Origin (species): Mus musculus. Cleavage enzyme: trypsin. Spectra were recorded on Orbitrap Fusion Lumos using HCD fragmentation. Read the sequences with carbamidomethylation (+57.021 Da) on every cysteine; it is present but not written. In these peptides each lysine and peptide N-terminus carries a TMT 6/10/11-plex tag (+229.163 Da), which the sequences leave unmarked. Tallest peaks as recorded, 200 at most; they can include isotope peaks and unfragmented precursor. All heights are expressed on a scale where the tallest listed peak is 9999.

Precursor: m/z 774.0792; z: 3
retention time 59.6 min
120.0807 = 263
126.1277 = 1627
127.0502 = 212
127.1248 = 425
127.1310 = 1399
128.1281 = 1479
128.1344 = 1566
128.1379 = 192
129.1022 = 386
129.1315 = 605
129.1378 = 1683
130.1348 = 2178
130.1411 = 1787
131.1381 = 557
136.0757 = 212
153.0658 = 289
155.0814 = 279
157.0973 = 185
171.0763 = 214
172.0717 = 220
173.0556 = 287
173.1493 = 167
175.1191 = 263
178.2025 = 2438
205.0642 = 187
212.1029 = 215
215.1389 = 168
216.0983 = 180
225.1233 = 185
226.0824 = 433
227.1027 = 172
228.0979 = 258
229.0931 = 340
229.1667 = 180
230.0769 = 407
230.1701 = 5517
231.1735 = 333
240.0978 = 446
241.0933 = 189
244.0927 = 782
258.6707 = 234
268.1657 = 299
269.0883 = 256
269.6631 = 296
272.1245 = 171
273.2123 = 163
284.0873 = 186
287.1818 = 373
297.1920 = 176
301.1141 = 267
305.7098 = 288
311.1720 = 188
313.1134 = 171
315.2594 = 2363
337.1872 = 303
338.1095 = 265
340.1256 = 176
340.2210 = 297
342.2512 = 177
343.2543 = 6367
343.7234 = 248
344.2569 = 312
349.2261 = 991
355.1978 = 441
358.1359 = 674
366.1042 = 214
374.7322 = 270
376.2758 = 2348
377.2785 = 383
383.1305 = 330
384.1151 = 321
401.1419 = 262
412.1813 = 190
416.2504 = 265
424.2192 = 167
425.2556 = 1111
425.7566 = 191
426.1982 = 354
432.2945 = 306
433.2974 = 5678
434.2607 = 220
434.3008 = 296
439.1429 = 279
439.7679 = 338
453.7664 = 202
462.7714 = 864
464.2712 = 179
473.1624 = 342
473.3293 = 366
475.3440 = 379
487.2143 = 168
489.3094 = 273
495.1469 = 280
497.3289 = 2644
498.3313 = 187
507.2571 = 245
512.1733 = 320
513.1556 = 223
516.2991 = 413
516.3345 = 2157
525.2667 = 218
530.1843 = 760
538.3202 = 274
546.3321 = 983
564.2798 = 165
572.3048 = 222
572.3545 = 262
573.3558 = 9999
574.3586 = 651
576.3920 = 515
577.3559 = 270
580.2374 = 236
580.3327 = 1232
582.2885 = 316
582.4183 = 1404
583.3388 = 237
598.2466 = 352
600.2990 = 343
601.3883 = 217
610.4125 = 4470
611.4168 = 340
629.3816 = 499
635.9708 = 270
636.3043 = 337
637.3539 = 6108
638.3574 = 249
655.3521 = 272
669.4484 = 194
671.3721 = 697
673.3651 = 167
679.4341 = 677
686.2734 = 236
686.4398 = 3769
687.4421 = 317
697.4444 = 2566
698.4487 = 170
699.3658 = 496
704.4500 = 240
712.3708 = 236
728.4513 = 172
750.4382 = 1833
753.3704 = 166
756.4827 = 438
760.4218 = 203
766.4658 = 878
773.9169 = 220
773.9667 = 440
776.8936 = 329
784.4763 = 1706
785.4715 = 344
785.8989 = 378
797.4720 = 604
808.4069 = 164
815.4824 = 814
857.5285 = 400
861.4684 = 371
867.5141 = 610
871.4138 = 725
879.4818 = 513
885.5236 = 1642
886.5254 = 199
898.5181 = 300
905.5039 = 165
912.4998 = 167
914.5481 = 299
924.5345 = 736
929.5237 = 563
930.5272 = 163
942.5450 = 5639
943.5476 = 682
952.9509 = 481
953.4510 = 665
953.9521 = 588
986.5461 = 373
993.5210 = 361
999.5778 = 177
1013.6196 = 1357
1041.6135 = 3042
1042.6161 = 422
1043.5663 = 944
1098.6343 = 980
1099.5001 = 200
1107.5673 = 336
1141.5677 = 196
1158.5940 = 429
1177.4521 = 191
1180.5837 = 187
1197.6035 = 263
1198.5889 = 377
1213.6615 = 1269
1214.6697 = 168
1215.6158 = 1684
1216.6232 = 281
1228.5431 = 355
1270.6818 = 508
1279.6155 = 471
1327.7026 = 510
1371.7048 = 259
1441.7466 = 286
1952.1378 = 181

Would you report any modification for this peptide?
Affirmative: oxidation on M18.

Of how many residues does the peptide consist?
It contains 20 residues.

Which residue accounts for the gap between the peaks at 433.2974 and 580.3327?
Taking the difference yields 147.0353, in agreement with methionine (M) with oxidation, residue mass 147.0354.

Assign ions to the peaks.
[(376.2758, "y1"), (433.2974, "y2"), (580.3327, "y3"), (637.3539, "y4"), (750.4382, "y5"), (879.4818, "y6"), (993.5210, "y7"), (1107.5673, "y9"), (1279.6155, "y11"), (343.2543, "b1"), (497.3289, "b3"), (610.4125, "b4"), (697.4444, "b5"), (784.4763, "b6"), (885.5236, "b7"), (942.5450, "b8"), (1041.6135, "b9"), (1098.6343, "b10"), (1213.6615, "b11"), (1270.6818, "b12"), (1327.7026, "b13"), (1441.7466, "b14"), (516.3345, "y3-CH4SO"), (573.3558, "y4-CH4SO"), (686.4398, "y5-CH4SO"), (815.4824, "y6-CH4SO"), (861.4684, "y6-H2O"), (929.5237, "y7-CH4SO"), (986.5461, "y8-CH4SO"), (1043.5663, "y9-CH4SO"), (1158.5940, "y10-CH4SO"), (1215.6158, "y11-CH4SO"), (1371.7048, "y13-CH4SO"), (679.4341, "b5-H2O"), (766.4658, "b6-H2O"), (867.5141, "b7-H2O"), (924.5345, "b8-H2O"), (315.2594, "a1"), (582.4183, "a4"), (669.4484, "a5"), (756.4827, "a6"), (857.5285, "a7"), (914.5481, "a8"), (1013.6196, "a9"), (129.1022, "internal GV-CO"), (155.0814, "internal PG"), (157.0973, "internal GV"), (172.0717, "internal GN"), (173.0556, "internal GD"), (205.0642, "internal GM[+15.9949]"), (216.0983, "internal NE-CO"), (226.0824, "internal NE-H2O"), (229.0931, "internal GGN"), (230.0769, "internal GDG"), (244.0927, "internal NE"), (268.1657, "internal PGI"), (272.1245, "internal VGD"), (301.1141, "internal GNE"), (355.1978, "internal PGIS"), (358.1359, "internal GGNE"), (230.1701, "whole tag"), (126.1277, "tag reporter"), (127.1248, "tag reporter"), (127.1310, "tag reporter"), (128.1281, "tag reporter"), (128.1344, "tag reporter"), (128.1379, "tag reporter"), (129.1315, "tag reporter"), (129.1378, "tag reporter"), (130.1348, "tag reporter"), (130.1411, "tag reporter"), (131.1381, "tag reporter"), (231.1735, "whole tag 13C"), (344.2569, "b1 13C"), (377.2785, "y1 13C"), (434.3008, "y2 13C"), (498.3313, "b3 13C"), (574.3586, "y4-CH4SO 13C"), (611.4168, "b4 13C"), (638.3574, "y4 13C"), (687.4421, "y5-CH4SO 13C"), (698.4487, "b5 13C"), (886.5254, "b7 13C"), (930.5272, "y7-CH4SO 13C"), (943.5476, "b8 13C"), (1042.6161, "b9 13C"), (1214.6697, "b11 13C"), (1216.6232, "y11-CH4SO 13C")]

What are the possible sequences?
* IPGISSTGVGDGGNELGM[+15.9949]GK, 99%